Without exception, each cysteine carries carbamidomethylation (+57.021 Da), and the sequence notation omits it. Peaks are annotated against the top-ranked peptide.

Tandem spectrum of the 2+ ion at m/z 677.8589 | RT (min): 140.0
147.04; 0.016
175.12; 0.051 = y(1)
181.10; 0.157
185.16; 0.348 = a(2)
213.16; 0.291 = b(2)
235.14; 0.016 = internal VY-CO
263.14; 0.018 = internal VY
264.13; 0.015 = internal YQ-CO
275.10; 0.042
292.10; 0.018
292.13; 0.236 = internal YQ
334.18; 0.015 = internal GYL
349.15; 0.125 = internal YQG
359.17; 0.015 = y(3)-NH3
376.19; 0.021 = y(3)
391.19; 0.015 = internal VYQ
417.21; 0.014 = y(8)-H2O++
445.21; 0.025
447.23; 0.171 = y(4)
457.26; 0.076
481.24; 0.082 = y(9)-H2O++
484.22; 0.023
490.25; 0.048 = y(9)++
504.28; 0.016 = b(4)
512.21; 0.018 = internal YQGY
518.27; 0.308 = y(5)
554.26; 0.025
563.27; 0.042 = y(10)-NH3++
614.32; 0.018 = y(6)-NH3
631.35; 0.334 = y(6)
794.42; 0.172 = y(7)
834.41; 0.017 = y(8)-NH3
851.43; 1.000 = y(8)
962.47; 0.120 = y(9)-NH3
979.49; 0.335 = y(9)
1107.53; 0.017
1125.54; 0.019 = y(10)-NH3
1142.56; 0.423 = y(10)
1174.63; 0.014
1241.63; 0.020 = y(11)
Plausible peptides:
- LVYQGYLAANSR (confident, 99%)
Formula: C61H95N17O18 | Calculated monoisotopic mass: 1353.7041 Da | Intensity explained: 91% | Backbone bonds with an ion: 10 of 11 | Order taken from the database: N10-S11

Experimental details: The sample derives from Homo sapiens. Sample details: strain: U2OS; material: whole cell lysate; method: SILAC (light vs heavy arginine), Q Exactive Top10 DDA. Dissociation method: HCD.